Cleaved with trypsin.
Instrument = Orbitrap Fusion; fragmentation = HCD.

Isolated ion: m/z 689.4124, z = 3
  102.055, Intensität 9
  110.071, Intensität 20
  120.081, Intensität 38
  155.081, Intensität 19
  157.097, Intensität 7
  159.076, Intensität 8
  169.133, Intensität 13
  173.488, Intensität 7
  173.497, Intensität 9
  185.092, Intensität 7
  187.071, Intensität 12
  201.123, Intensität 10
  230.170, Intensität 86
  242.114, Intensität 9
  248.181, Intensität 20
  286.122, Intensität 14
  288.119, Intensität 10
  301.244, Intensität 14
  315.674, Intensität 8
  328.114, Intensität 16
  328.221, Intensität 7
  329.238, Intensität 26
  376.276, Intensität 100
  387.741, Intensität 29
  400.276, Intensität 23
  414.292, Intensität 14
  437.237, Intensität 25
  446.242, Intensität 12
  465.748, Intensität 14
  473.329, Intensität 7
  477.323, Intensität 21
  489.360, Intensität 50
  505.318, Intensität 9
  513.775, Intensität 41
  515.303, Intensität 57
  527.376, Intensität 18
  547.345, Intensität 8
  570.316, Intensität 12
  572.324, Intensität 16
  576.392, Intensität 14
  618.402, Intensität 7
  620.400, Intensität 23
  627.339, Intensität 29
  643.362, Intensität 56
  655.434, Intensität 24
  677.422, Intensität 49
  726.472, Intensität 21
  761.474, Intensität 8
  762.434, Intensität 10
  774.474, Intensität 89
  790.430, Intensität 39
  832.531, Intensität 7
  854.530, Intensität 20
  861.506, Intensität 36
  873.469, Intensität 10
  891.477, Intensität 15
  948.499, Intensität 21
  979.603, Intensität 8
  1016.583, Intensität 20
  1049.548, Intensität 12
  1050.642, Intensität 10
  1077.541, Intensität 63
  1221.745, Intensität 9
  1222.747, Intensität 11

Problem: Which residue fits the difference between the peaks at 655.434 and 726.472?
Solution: They sit 71.038 apart, and that matches alanine (A) (residue mass 71.037).

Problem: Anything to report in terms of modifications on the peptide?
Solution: Yes, it is modified: a TMT 6/10/11-plex tag on the N-terminus and a TMT 6/10/11-plex tag on K15.

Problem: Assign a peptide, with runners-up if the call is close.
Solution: [TMT6plex]-LALQAQPVPDDLVTK[TMT6plex] [very strong, 99%]

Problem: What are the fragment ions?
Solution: 230.170 [cleaved tag], 376.276 [y1], 414.292 [b2], 477.323 [y2], 527.376 [b3], 576.392 [y3], 655.434 [b4], 726.472 [b5], 854.530 [b6], 1016.583 [y7], 1050.642 [b8]
Looks chimeric with: [TMT6plex]-VAFTLLEK[TMT6plex] (2+), giving 400.276 [b2], 505.318 [y2], 547.345 [b3], 618.402 [y3], 761.474 [b5], 832.531 [y5], 979.603 [y6]